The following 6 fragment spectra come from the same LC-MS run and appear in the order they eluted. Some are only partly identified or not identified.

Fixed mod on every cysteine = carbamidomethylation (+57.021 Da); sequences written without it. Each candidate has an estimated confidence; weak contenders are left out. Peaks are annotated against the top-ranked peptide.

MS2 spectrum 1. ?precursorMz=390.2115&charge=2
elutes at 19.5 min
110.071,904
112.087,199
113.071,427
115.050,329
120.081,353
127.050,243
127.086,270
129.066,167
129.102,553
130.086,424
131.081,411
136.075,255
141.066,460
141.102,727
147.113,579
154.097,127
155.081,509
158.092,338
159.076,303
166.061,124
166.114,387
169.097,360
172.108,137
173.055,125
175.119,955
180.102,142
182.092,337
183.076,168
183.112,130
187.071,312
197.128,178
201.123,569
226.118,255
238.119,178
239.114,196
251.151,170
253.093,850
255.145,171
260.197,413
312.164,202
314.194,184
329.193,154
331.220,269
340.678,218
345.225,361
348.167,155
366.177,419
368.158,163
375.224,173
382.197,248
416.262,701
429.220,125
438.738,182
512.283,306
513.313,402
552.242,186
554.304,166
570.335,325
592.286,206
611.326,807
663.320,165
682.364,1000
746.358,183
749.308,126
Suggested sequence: no reliable match

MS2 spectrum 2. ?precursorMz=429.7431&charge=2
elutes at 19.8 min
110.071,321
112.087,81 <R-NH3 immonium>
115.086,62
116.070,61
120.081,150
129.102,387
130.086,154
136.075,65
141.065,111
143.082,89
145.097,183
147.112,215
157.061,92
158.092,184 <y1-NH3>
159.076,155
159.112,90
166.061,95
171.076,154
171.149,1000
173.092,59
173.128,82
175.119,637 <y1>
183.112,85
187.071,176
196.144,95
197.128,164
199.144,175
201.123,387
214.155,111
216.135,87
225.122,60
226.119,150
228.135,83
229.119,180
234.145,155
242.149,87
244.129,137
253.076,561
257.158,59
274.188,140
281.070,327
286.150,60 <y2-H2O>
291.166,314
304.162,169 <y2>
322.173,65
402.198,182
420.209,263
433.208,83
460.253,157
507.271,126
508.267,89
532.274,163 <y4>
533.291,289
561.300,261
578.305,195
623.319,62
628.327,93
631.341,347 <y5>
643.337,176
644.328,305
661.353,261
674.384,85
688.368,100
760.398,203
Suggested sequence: ARVEVER
Assignment confidence: about even, 50%
Alternatives: RAVVEER, less likely, 5%
Different peptides fit this precursor.

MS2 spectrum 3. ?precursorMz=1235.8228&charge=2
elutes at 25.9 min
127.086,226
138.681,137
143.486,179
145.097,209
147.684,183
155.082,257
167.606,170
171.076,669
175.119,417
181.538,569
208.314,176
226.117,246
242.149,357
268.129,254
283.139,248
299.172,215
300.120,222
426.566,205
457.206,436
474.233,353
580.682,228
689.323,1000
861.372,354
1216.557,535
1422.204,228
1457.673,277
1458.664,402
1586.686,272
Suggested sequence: unidentified

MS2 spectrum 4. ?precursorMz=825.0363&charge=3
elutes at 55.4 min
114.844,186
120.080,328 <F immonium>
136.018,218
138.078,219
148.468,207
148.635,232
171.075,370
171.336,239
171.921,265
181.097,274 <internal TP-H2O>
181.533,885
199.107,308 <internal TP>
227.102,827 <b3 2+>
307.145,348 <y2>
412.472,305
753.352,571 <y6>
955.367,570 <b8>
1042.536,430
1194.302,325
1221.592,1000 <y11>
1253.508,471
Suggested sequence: WHESPCGTPEAPGNSIEGFLCK
Assignment confidence: about even, 60%
Alternatives: none close

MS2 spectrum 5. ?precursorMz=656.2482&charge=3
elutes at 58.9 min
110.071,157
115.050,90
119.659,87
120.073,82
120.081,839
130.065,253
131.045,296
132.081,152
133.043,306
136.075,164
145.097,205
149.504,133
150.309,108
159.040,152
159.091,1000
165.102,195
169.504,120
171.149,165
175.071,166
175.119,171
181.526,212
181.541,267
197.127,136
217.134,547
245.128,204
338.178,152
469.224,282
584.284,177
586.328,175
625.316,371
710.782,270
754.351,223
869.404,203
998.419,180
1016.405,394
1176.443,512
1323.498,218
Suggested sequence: unknown

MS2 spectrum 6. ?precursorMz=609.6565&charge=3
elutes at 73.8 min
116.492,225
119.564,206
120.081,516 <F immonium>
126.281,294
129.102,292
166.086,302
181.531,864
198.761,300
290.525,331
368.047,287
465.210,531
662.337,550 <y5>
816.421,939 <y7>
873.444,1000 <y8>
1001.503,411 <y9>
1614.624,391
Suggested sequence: [Acetyl]-TTQQIVLQGPGPWGFR
Assignment confidence: highly likely, 90%
Alternatives: none close
Formula: C84H127N23O23

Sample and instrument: Organism: Mus musculus. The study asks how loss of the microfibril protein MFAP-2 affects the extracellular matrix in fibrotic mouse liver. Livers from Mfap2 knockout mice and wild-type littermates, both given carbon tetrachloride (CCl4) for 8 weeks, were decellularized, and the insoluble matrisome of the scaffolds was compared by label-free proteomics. Recorded for this sample: material: liver extracellular matrix scaffold; genotype: wild type (Mfap2+/+ littermate); treatment: carbon tetrachloride (CCl4) injection; time: 8 weeks of CCl4; extract: decellularized insoluble matrix, in-solution digest. Protease: trypsin. Run on LTQ Orbitrap Elite, fragmented with HCD.